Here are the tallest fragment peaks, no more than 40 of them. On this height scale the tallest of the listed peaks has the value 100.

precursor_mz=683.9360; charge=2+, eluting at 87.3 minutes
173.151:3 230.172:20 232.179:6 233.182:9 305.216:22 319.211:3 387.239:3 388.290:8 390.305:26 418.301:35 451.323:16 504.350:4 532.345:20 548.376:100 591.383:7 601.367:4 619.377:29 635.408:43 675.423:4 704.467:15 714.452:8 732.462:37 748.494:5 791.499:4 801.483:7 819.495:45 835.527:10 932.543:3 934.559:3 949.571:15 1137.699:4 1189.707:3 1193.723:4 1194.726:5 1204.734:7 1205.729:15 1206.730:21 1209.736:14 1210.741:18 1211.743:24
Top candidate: (+304.21)-INSLSPK(+304.21) - 0.99
Precursor mass error: +7.1 ppm
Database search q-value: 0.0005
Species: Mus musculus
Peaks accounted for: 548.376: y2, 819.495: b5, 635.408: y3, 732.462: b4, 418.301: b1, 619.377: b3, 390.305: a1, 305.216: intact tag, 532.345: b2, 451.323: y1, 704.467: a4, 949.571: y6, 835.527: y5, 714.452: b4-H2O, 801.483: b5-H2O, 591.383: a3, 748.494: y4, 675.423: p-NH3++, 601.367: b3-H2O, 791.499: a5, 504.350: a2, 932.543: y6-NH3

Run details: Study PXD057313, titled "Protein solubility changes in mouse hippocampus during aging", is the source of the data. Sampled organism(s): Mus musculus. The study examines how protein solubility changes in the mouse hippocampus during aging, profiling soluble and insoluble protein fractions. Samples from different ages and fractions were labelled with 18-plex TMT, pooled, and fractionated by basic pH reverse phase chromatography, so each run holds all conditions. Sample details: run type: fraction series; material: hippocampus; fraction: 15. Digest: trypsin. How were the spectra acquired? On Orbitrap Exploris 480, using HCD.